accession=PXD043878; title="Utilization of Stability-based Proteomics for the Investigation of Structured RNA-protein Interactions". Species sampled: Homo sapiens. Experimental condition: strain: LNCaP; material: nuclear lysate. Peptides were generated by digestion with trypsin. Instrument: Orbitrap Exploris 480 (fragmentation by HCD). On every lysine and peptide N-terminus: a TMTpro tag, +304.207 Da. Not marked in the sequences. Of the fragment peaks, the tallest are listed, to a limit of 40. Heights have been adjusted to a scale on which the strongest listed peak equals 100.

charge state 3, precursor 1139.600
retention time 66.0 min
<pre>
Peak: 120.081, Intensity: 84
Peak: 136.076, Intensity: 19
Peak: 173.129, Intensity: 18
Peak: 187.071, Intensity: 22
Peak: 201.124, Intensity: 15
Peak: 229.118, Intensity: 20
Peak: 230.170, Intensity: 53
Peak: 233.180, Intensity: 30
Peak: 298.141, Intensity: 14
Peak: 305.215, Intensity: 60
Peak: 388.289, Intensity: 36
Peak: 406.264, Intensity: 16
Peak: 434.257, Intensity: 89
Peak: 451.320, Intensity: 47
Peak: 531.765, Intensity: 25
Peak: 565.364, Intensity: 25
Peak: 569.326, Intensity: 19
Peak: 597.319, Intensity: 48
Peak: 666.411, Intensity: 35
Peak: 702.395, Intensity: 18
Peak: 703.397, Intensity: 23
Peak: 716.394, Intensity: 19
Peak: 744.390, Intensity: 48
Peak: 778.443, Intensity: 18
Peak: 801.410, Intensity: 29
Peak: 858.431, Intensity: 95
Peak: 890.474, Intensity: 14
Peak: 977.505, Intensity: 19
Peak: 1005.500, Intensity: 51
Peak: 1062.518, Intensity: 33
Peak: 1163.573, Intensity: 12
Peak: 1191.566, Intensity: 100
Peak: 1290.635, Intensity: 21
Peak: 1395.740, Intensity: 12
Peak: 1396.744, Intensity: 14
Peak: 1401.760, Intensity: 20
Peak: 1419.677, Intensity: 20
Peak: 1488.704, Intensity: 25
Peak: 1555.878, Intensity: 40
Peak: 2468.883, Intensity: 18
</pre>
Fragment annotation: 451.320: y1 +K; 565.364: y2 +N; 666.411: y3 +T; 1555.878: y8; 778.443: y8++; 434.257: b1 +E; 597.319: b2 +Y; 744.390: b3 +F; 801.410: b4 +G; 858.431: b5 +G; 1005.500: b6 +F; 1062.518: b7 +G; 1191.566: b8 +E; 1290.635: b9 +V; 1419.677: b10 +E; 1488.704: b11-H2O; 406.264: a1; 569.326: a2; 716.394: a3; 977.505: a6; 1163.573: a8; 173.129: int SI-CO; 187.071: int GE; 201.124: int SI; 229.118: int EV; 890.474: int PMDNK; 120.081: F immonium; 136.076: Y immonium; 305.215: tag ion
Call: EYFGGFGEVESIELPMDNKTNK
Probability correct: 99%
Matched intensity: 80%
Bonds covered: 14 of 21
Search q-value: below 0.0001
Precursor neutral mass: 3415.778 Da
Stretches of unproven order: S11-L14, P15-K19